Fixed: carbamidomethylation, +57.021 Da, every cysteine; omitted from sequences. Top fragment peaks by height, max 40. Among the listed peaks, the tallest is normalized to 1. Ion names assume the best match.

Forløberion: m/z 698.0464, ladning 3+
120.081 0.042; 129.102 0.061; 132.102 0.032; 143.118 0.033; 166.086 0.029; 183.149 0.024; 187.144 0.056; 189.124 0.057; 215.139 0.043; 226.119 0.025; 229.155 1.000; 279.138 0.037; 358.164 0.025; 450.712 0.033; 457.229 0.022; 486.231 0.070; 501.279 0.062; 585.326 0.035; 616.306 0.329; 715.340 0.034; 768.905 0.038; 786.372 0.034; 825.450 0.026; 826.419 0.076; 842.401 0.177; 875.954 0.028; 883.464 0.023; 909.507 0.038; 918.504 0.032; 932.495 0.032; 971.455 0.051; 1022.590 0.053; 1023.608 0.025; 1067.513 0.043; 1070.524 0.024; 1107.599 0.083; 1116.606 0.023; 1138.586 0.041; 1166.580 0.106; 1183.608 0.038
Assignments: 132.102 y(1) | 229.155 y(2) | 501.279 b(5) | 616.306 b(6) | 842.401 b(8) | 1067.513 b(10) | 1166.580 b(11) | 768.905 b(14)^2 | 826.419 b(15)^2 | 875.954 b(16)^2 | 932.495 b(17)^2 | 1138.586 a(11) | 226.119 internal PQ | 358.164 internal LED | 457.229 internal LEDV
Match: RSSAVDPEPQVKLEDVLPL
ID confidence: 0.99
Modifications: none; Molecular formula: C92H154N24O31; Calculated monoisotopic mass: 2091.1212 Da; Organism: Homo sapiens; Observed mass: 2091.117 Da

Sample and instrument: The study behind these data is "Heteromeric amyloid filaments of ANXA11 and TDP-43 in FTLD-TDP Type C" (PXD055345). The specimen is from Homo sapiens. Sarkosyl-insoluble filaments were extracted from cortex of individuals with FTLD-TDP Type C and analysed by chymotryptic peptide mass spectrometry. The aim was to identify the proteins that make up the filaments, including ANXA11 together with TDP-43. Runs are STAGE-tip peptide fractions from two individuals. The sample: material: prefrontal cortex, sarkosyl-insoluble filament extract; clinical group: FTLD-TDP type C; extract: sarkosyl-insoluble, chymotrypsin digest; fraction: 3. The proteins underwent chymotrypsin digestion. Acquisition details: instrument Q Exactive Plus, fragmentation HCD.